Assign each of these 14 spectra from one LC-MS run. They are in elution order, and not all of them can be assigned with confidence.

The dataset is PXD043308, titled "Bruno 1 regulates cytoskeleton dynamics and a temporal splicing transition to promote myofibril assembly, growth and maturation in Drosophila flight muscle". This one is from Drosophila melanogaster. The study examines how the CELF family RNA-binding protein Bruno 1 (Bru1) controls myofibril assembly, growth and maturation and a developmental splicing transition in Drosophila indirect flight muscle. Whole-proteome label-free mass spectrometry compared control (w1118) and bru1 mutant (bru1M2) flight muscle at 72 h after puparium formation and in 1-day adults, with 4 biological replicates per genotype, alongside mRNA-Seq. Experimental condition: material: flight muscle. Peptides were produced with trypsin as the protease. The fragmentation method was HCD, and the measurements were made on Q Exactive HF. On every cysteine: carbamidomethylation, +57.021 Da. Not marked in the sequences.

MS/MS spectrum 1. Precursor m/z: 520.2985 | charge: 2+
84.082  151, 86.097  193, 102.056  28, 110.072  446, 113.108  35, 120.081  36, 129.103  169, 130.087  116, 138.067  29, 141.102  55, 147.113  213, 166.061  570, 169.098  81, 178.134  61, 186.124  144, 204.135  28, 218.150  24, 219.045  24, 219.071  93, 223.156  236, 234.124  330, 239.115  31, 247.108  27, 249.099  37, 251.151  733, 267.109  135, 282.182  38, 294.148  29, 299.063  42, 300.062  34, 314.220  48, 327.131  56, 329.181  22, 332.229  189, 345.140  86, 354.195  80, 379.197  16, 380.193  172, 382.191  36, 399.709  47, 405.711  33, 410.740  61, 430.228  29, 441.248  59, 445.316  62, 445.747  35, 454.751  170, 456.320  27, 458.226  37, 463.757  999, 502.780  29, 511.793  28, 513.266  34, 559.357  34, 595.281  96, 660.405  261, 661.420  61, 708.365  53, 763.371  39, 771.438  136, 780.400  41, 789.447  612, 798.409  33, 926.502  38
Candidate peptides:
1) HLMARNIGK [30%]
2) LHMARNIGK [5%]
3) something unlisted [65%]
Interpreted peaks, taking the likeliest candidate: {"84.082": "immonium K-NH3", "86.097": "immonium L/I", "110.072": "immonium H", "129.103": "y1-H2O", "130.087": "y1-NH3", "147.113": "y1", "186.124": "y2-H2O", "204.135": "y2", "223.156": "a2", "251.151": "b2", "354.195": "a3", "382.191": "b3", "789.447": "y7"}

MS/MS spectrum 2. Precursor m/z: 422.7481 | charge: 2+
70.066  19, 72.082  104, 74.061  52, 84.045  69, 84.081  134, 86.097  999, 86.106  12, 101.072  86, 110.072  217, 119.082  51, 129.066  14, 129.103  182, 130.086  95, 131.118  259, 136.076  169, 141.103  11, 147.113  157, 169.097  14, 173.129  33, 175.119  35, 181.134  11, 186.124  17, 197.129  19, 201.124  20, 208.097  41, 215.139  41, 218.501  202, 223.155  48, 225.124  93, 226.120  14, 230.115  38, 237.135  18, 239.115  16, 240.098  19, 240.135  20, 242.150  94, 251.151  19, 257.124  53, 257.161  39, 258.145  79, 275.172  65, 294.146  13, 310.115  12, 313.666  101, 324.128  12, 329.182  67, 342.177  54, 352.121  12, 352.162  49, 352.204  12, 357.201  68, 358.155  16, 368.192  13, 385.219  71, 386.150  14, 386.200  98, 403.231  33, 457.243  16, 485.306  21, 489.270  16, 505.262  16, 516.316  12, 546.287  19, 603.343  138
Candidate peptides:
1) LQSIQQK [80%]
2) something unlisted [20%]
Interpreted peaks: {"84.045": "immonium Q-NH3", "84.081": "immonium K-NH3", "86.097": "immonium L/I", "101.072": "immonium Q", "129.103": "y1-H2O", "130.086": "y1-NH3", "147.113": "y1", "173.129": "internal SI-CO", "201.124": "internal SI", "225.124": "b2-NH3", "242.150": "b2", "257.124": "internal QQ", "257.161": "y2-H2O", "258.145": "y2-NH3", "275.172": "y2", "329.182": "b3", "357.201": "y6-H2O²⁺", "385.219": "y3-H2O", "386.200": "y3-NH3", "403.231": "y3", "457.243": "internal QSIQ", "516.316": "y4", "603.343": "y5"}

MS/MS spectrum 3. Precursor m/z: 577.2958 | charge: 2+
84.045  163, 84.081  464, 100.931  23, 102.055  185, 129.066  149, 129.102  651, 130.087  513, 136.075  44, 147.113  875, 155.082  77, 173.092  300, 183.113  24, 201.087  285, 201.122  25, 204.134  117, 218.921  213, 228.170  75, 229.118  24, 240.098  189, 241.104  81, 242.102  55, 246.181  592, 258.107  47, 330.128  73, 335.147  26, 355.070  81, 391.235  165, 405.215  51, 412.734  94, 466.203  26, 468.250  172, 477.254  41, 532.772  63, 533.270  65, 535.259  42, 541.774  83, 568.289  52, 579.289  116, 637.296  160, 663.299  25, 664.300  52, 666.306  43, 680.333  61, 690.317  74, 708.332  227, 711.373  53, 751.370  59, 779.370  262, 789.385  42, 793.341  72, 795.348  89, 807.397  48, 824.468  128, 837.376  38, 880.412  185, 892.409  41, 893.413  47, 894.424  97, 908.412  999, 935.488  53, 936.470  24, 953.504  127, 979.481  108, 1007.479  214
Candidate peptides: not identified

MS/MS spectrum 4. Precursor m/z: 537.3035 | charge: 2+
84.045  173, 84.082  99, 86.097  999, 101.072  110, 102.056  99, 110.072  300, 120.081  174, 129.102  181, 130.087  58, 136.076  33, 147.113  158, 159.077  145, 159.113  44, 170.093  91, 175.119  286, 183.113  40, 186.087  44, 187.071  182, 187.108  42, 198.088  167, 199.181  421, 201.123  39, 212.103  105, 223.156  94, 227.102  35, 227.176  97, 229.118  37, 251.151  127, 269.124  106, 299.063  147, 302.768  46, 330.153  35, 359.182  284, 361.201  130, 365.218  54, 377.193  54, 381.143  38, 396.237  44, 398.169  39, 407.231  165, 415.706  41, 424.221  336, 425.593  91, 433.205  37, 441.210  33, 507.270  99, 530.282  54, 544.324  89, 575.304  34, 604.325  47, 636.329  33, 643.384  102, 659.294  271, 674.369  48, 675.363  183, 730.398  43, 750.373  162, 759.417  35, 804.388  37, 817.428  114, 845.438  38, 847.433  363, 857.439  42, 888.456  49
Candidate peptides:
1) LLPNQTPYK [75%]
2) something unlisted [25%]
Interpreted peaks: {"84.045": "immonium Q-NH3", "84.082": "immonium K-NH3", "86.097": "immonium L/I", "101.072": "immonium Q", "129.102": "y1-H2O", "130.087": "y1-NH3", "136.076": "immonium Y", "147.113": "y1", "199.181": "a2", "227.176": "b2", "407.231": "y3", "415.706": "y7-NH3²⁺", "424.221": "y7²⁺", "441.210": "internal PNQT", "750.373": "y6", "847.433": "y7"}

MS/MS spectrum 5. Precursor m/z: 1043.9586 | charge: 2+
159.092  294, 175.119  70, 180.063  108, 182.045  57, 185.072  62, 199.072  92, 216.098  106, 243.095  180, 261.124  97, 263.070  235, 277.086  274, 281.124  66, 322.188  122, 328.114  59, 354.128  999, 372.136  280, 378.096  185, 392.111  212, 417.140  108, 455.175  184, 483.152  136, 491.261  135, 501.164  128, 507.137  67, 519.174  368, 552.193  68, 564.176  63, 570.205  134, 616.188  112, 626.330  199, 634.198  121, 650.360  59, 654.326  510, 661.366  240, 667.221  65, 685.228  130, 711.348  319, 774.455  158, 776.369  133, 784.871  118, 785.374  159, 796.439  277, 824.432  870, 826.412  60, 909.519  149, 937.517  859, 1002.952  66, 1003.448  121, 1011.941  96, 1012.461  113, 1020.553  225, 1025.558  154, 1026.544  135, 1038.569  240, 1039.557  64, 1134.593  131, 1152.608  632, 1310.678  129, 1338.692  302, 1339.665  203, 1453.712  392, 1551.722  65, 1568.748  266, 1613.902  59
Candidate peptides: not identified

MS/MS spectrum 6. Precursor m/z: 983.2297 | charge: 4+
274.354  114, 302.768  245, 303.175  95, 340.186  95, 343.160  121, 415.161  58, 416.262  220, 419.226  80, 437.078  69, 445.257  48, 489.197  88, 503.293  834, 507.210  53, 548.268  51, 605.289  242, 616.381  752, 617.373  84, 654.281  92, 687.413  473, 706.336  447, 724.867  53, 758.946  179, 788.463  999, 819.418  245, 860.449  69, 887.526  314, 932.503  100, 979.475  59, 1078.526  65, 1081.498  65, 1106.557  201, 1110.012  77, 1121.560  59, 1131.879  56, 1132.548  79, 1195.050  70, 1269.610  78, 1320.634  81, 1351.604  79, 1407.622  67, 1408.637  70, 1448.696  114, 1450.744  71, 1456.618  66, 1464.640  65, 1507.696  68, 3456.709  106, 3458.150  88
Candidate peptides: unidentified

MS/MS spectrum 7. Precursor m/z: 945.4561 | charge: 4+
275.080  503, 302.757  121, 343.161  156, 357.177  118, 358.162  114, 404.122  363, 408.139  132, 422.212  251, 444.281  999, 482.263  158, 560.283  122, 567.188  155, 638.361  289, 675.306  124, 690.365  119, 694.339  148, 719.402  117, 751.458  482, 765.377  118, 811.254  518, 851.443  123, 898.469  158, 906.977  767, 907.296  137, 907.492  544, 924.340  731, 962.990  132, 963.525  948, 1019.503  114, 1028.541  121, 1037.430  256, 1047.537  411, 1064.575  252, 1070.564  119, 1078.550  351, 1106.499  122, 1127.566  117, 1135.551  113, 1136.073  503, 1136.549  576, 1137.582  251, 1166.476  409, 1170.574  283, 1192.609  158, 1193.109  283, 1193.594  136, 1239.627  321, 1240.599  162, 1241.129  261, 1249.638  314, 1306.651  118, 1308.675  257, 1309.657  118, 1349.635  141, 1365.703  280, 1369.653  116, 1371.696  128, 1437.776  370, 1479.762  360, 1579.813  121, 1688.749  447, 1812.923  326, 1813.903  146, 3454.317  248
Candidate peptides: not identified
Several fragments fit a peptide of similar m/z: NCEYDELIEINLDTLEPHVNGPFTPDLGHPISK [z=4] - b2 275.080, b3 404.122, y4 444.281, b4 567.188, y6 638.361, b6 811.254, b7 924.340, y9 963.525, b8 1037.430, y10 1064.575, y14 1479.762

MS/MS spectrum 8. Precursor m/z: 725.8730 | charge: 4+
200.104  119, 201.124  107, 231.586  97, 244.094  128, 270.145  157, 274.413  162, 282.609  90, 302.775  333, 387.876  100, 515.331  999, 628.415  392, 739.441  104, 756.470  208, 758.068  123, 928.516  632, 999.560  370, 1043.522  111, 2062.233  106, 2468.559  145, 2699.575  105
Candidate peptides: unknown

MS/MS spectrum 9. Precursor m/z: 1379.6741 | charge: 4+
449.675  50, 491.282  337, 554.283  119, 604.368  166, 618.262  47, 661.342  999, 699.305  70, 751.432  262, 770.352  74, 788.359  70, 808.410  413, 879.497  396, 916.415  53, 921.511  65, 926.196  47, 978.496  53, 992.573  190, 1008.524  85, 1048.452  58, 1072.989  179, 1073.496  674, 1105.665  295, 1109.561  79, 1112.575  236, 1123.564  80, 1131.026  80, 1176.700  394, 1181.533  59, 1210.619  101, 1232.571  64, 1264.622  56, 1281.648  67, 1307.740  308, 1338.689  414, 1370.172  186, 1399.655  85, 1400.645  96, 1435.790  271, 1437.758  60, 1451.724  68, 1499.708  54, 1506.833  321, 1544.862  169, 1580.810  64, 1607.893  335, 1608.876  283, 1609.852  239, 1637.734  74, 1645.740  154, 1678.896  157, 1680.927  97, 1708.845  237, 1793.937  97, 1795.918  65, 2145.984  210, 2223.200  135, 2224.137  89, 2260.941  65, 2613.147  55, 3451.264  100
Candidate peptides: none found

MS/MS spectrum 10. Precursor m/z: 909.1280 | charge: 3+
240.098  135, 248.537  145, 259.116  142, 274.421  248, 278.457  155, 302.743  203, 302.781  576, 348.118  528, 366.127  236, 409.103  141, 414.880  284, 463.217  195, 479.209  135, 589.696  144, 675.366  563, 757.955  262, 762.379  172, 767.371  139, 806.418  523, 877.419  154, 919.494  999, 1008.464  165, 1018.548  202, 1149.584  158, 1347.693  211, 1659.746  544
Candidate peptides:
1) DSYLTTVVEQEINNTVLMSQELAK [90%]
Interpreted peaks: {"348.118": "b3-H2O", "366.127": "b3", "479.209": "b4", "675.366": "y6", "762.379": "b7-H2O", "806.418": "y7", "919.494": "y8", "1018.548": "y9", "1347.693": "y12"}

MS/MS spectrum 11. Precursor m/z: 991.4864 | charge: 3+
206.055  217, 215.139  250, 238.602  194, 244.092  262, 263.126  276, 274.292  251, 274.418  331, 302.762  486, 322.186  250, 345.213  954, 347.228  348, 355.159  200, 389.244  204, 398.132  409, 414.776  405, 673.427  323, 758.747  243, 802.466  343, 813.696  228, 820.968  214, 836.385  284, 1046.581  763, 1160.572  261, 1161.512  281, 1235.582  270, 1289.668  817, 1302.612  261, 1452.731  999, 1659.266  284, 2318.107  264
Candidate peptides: none found

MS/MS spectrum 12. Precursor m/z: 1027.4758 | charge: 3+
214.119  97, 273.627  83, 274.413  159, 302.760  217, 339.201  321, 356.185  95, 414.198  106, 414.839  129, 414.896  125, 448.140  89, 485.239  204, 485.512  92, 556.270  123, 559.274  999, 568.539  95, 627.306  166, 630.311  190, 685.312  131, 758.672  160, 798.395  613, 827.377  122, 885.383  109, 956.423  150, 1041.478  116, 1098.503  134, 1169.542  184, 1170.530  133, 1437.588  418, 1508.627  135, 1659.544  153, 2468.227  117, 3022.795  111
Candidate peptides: none found

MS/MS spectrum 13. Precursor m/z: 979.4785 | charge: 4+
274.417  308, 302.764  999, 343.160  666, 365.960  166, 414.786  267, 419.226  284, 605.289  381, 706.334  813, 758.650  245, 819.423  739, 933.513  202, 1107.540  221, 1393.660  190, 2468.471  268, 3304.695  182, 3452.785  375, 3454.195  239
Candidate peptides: no confident match

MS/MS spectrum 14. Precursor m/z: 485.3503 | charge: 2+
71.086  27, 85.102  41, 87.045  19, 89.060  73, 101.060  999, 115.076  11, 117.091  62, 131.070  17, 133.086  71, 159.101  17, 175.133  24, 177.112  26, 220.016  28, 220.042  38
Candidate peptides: none found